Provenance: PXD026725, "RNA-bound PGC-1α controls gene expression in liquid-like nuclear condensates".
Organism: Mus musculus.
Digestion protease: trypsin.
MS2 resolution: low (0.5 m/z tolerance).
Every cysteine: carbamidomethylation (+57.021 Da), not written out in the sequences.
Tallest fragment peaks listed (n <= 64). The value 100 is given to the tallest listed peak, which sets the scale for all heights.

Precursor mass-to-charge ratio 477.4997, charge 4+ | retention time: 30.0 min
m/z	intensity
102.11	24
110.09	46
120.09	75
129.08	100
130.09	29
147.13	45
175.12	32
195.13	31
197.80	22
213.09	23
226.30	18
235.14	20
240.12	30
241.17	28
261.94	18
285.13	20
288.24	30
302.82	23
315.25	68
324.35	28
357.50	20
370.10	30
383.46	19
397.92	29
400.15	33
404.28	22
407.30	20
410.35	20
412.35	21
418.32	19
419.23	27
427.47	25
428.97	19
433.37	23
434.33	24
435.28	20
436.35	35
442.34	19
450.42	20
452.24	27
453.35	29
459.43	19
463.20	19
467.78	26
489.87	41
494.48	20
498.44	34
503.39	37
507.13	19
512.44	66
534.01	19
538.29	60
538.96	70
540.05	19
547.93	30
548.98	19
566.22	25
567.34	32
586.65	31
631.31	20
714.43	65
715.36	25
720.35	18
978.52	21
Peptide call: KRGPPEETGAAVFDHPAK [99%]
Mods: none
Monoisotopic mass: 1905.9697 Da
Error: -0.0 ppm
Cleavages seen: 10 of 17
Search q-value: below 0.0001
Source protein: Cyclin-T1 (Ccnt1, Q9QWV9)
Neutral mass: 1905.970 Da
Residues whose order the peaks leave open: K1-R2, G3-E7, G9-A10, P16-A17
Peak labels: y1 147.13 | y3 315.25 | y4 452.24 | y5 567.34 | y6 714.43 | y7++ 407.30 | y10++ 507.13 | b2 285.13 | b7++ 397.92 | b10++ 512.44 | b11++ 547.93 | y1-H2O 129.08 | y4-H2O 434.33 | b9-H2O++ 467.78 | b11-H2O++ 538.96 | b3-H2O or b6-H2O++ 324.35 | imm. H 110.09 | imm. F 120.09 | y6 M+1 715.36